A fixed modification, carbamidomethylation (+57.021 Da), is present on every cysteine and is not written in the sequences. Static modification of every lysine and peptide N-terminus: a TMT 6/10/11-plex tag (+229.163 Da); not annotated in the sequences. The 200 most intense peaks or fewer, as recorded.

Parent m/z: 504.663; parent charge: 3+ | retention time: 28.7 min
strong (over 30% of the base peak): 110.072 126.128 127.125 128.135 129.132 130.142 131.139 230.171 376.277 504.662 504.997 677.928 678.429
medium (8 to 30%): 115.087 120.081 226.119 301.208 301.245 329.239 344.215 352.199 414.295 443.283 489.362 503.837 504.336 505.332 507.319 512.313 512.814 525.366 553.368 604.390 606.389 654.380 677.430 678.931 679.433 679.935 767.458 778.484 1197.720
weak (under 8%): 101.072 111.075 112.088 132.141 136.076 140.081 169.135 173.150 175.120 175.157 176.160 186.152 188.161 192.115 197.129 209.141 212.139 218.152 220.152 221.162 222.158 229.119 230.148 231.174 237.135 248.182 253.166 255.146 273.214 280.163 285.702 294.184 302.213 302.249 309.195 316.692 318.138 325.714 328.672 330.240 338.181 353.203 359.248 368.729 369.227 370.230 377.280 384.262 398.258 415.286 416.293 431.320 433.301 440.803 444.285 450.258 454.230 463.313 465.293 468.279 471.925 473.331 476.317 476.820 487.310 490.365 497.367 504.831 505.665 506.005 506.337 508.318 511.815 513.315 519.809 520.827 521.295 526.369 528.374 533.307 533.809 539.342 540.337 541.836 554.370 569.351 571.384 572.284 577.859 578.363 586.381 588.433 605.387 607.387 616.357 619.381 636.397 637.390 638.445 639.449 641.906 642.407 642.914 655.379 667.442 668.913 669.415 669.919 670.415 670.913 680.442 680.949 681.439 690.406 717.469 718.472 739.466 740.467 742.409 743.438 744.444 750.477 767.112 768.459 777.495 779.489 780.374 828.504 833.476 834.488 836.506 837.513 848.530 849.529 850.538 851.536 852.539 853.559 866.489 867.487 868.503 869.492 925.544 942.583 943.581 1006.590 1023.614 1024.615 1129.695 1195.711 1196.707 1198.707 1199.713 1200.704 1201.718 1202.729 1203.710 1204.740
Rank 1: AIRPQIDLK - 0.99
Formula: C63[13C]8H124N16[15N]2O17
Bonds covered: 8 of 8
Organism: Homo sapiens
Observed mass: 1510.967 Da
Assignments:
376.277  y1
489.362  y2
604.390  y3
717.469  y4
942.583  y6
606.389  y8^2+
301.208  b1
414.295  b2
285.702  b3^2+
667.442  b4
398.258  b5^2+
1023.614  b7
512.313  b7^2+
359.248  y1-17
586.381  y3-18
294.184  y3-17^2+
828.504  y5-17
553.368  b3-17
325.714  b4-17^2+
777.495  b5-18
778.484  b5-17
1006.590  b7-17
273.214  a1
639.449  a4
504.662  p^3+
454.230  internal-PQID
101.072  Imm-Q
112.088  Imm-R-17
230.171  intact tag
126.128  tag reporter
127.125  tag reporter
128.135  tag reporter
129.132  tag reporter
130.142  tag reporter
131.139  tag reporter
132.141  tag reporter isotope
231.174  intact tag isotope
302.213  b1 isotope
377.280  y1 isotope
490.365  y2 isotope
504.997  p^3+ isotope
505.332  p^3+ 2nd isotope
505.665  p^3+ 3rd isotope
512.814  b7^2+ isotope
513.315  b7^2+ 2nd isotope
554.370  b3-17 isotope
718.472  y4 isotope
779.489  b5-17 isotope
943.581  y6 isotope
1024.615  b7 isotope

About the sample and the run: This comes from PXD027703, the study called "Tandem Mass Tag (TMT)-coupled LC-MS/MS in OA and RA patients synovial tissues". Species: Homo sapiens. Experimental condition: run type: fraction series; material: synovial tissue; mixed groups: rheumatoid arthritis pools and osteoarthritis pools; extract: high pH reversed-phase peptide fraction. For digestion, trypsin was used. Acquisition details: instrument Q Exactive, fragmentation HCD.